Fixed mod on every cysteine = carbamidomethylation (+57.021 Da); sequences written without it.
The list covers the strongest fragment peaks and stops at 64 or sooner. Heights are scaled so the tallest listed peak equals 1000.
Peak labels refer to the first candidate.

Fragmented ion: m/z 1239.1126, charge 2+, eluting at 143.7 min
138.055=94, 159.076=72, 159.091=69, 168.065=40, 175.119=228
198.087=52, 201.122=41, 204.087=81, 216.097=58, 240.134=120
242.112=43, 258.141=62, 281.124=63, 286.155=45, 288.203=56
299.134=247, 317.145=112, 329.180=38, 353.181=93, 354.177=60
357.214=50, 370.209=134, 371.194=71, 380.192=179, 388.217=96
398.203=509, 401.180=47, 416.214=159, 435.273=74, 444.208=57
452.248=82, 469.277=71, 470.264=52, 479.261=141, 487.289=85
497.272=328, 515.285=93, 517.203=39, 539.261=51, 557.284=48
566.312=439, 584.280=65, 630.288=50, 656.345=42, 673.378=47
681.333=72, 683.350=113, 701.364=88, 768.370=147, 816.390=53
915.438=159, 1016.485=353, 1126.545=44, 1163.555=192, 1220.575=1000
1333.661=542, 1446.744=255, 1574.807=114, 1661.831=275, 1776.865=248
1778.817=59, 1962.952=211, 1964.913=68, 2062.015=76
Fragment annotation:
175.119  y1
288.203  y2
435.273  y3
566.312  y4
681.333  y5
768.370  y6
915.438  y7
1016.485  y8
1163.555  y9
1220.575  y10
1333.661  y11
1446.744  y12
1574.807  y13
1661.831  y14
1776.865  y15
1962.952  y16
2062.015  y17
159.076  b2
216.097  b3
317.145  b4
416.214  b5
515.285  b6
701.364  b7
816.390  b8
198.087  b3-H2O
299.134  b4-H2O
398.203  b5-H2O
497.272  b6-H2O
683.350  b7-H2O
1126.545  b11-H2O
388.217  a5
487.289  a6
201.122  internal-TV
286.155  internal-VW
329.180  internal-SQL
357.214  internal-GTVV
401.180  internal-VWD
444.208  internal-DSQL
517.203  internal-WDSQ
159.091  imm W
Interpretation: GTGTVVWDSQLLGFTFSDMFIR
Certainty: 99%
Modifications: none
Elemental formula: C114H169N27O33S
Monoisotopic mass: 2476.2097 Da
Precursor mass error: +0.4 ppm
Share of listed intensity explained: 79%
Source protein: Sucrase-isomaltase, intestinal (Mgam, A0A571BF69)
Protein positions: 2863-2884
Species: Mus musculus

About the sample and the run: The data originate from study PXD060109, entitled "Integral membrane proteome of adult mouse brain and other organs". Sampled organism(s): Mus musculus. Experimental condition: genotype: wild type; material: intestine; extract: integral membrane fraction (carbonate-extracted); time: adult. Proteins were cut into peptides with trypsin.